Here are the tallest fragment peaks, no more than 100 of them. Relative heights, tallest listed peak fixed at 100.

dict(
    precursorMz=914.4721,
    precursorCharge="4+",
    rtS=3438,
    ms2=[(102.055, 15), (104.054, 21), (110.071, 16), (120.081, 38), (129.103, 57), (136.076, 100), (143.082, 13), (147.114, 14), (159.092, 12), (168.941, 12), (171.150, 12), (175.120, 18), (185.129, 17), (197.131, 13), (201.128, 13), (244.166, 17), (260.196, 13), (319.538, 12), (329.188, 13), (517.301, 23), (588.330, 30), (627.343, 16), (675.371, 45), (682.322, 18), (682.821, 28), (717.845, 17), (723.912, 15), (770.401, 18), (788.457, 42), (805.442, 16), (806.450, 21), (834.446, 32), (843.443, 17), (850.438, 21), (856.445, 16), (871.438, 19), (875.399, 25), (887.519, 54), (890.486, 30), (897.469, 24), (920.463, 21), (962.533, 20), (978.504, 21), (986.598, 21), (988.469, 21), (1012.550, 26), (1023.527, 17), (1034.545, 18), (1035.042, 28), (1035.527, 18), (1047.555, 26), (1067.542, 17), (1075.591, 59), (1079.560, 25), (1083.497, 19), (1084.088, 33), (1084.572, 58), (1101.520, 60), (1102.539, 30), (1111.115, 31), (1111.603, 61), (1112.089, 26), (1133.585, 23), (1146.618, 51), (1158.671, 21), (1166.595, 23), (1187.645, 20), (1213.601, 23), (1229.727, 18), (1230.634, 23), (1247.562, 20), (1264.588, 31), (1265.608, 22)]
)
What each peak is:
y1: 147.114
y2: 260.196
y7: 805.442
y8: 920.463
y9: 1067.542
y10: 1166.595
y16++: 890.486
y20++: 1075.591
y22++: 1146.618
b8: 627.343
b12: 1101.520
b13: 1264.588
y1-H2O: 129.103
y23-NH3++: 1187.645
b12-H2O: 1083.497
imm(E): 102.055
imm(M): 104.054
imm(F): 120.081
imm(Y): 136.076
Best hit: GAGLGSAITDEEYVAAGAEILATAKEVFDTAEMIIK, 90%
Monoisotopic mass: 3653.8386 Da; Cleavages seen: 12 of 35; From protein: Alanine dehydrogenase (ald, Q6LX40); Species: Methanococcus maripaludis; Neutral mass: 3653.859 Da

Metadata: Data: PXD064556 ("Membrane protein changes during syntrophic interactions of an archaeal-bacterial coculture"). Species in the dataset: Nitratidesulfovibrio vulgaris str. Hildenborough and Methanococcus maripaludis S2. Conditions of this sample: material: whole cells; medium: CCMA medium, anaerobic, 37 °C; time: stationary phase. Digestion of the proteins employed trypsin. The mass spectrometer used was Orbitrap Exploris 480, with HCD as the fragmentation method.